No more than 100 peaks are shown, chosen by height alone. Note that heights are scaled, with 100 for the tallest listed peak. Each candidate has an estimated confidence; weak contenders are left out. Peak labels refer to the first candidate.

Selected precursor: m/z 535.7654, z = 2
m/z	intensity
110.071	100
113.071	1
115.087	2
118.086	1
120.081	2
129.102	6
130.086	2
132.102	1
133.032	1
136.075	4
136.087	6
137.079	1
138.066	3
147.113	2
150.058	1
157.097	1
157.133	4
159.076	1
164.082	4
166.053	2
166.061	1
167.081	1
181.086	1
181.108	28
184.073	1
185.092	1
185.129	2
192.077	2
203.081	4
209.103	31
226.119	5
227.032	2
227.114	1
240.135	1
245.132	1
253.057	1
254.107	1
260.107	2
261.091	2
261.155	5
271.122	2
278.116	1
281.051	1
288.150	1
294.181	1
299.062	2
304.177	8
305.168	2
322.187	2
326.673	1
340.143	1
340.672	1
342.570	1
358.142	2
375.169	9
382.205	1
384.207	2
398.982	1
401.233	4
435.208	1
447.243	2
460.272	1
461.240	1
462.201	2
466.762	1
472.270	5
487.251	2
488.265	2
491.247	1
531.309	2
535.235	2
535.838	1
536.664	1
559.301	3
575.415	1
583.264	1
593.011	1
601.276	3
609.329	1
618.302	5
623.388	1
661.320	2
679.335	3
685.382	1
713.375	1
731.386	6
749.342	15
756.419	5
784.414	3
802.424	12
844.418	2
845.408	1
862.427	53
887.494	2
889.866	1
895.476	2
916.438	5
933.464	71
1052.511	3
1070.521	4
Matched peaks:
ion	m/z
y1 +M	150.058
y2 +Q	278.116
y3 +P	375.169
y4 +S	462.201
y5 +R	618.302
y6 +M	749.342
y7 +I	862.427
y8 +A	933.464
b2 +HA	209.103
b3 +I	322.187
b5 +MR	609.329
b5²⁺	305.168
b8²⁺ +SPQ	461.240
y2-H2O	260.107
y2-NH3	261.091
y3-NH3	358.142
y5-NH3	601.276
y7-H2O	844.418
y7-NH3	845.408
y8-NH3	916.438
b3-H2O	304.177
b6-NH3	679.335
a2	181.108
prec	1070.521
internal-SP-CO	157.097
internal-AI-CO	157.133
internal-SP-H2O	167.081
internal-SP	185.092
internal-AI	185.129
internal-PQ	226.119
internal-IM	245.132
internal-MR	288.150
internal-IMR	401.233
internal-AIMR	472.270
internal-IMRS	488.265
immonium H	110.071
Proposed peptides:
1. HAIMRSPQM (high, 99%)
Modified residues: none | Formula: C44H75N15O12S2 | Theoretical neutral mass: 1069.5161 Da | Precursor error: +0.1 ppm | Intensity explained: 75% | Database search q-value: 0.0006 | Protein: Catenin beta-1 (CTNNB1, P35222) | Location: 186-194 | Protein's organism: Homo sapiens | Measured neutral mass: 1069.516 Da | Order not fixed by the main ion series: none

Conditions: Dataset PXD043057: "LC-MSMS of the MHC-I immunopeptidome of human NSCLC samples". Sample organism: Homo sapiens. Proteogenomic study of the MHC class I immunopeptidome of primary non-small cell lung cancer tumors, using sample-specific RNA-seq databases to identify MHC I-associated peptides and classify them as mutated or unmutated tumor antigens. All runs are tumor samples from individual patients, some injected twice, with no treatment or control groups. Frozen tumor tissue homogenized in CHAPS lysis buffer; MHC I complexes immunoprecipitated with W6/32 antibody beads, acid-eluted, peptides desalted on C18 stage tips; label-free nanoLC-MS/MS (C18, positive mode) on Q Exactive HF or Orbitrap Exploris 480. Sample details: material: lung tumor tissue; clinical group: non-small cell lung carcinoma; extract: MHC class I immunoprecipitation (W6/32), eluted peptides. The workflow contained no protease digestion step.